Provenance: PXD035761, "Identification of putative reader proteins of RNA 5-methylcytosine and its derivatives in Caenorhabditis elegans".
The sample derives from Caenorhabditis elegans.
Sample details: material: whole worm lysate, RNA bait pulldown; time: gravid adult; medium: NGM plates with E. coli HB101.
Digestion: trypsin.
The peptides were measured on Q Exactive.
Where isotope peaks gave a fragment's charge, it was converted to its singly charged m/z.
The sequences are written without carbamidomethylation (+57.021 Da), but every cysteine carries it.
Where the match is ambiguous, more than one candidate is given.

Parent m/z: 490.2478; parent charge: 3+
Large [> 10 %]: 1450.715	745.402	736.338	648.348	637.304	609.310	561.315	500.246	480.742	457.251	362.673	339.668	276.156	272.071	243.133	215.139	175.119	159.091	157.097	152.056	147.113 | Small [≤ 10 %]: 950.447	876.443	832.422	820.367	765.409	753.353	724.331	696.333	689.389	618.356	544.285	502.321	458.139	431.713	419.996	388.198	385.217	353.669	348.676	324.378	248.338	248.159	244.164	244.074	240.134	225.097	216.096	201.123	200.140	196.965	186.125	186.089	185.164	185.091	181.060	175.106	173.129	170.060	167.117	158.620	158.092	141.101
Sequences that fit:
  RLDDHSPSPAAFR	0.99
Molecular formula: C63H97N21O20
Calculated mass: 1467.7219 Da
Share of listed intensity explained: 55%
Species: Caenorhabditis elegans
Observed mass: 1467.722 Da
Residues whose order the peaks leave open: R1-D3, P9-F12
Ion assignments: 175.119 (y1), 561.315 (y5), 648.348 (y6), 745.402 (y7), 832.422 (y8), 385.217 (b3), 500.246 (b4), 637.304 (b5), 724.331 (b6), 362.673 (b6++), 158.092 (y1-NH3), 544.285 (y5-NH3), 353.669 (b6-H2O++), 609.310 (a5), 157.097 (SP-CO internal), 185.091 (SP internal), 225.097 (HS internal), 240.134 (PAA internal)